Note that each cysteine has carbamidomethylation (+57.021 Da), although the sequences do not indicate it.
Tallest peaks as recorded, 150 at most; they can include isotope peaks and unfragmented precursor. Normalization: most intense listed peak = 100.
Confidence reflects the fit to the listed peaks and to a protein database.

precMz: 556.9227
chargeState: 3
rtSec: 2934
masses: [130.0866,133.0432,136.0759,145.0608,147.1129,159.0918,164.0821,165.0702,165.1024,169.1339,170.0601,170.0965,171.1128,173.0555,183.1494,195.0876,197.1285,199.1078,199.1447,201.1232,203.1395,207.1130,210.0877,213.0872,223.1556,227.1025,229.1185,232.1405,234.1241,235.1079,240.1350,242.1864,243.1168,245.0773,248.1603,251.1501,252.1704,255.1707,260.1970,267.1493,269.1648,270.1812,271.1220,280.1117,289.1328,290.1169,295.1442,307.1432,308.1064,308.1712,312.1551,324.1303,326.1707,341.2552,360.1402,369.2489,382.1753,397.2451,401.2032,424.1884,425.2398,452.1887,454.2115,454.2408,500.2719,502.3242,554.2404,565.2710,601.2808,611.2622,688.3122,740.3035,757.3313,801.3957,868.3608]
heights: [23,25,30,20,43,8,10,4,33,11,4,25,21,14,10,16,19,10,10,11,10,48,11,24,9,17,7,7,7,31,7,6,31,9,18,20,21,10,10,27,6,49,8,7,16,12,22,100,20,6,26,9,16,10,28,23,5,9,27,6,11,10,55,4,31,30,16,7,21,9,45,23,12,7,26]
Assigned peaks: 147.1129 y1 +K | 307.1432 y2 +C | 454.2115 y3 +F | 601.2808 y4 +F | 688.3122 y5 +S | 801.3957 y6 +I | 401.2032 y6^2 | 173.0555 b2 +N(+0.98)G | 554.2404 b5 +MLH | 611.2622 b6 +G | 740.3035 b7 +E | 868.3608 b8 +Q | 130.0866 y1-NH3 | 289.1328 y2-H2O | 290.1169 y2-NH3 | 145.0608 a2 | 308.1712 int(LHG) | 324.1303 int(HGE) | 382.1753 int(SFF) | 452.1887 int(HGEQ) | 133.0432 C(cam) immonium
Sequence: N(+0.98)GMLHGEQISFFCK [98%]
Modified residues: deamidation on N1 | Molecular formula: C73H109N19O22S2 | Share of listed intensity explained: 37% | From protein: Beta-2-glycoprotein 1 (APOH, F6Z041) | Organism: Equus caballus | Precursor neutral mass: 1667.746 Da | Stretches of unproven order: N1-G2, M3-H5

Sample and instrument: Species of origin: Equus caballus. Protease for the digest: trypsin. The instrument was Q Exactive.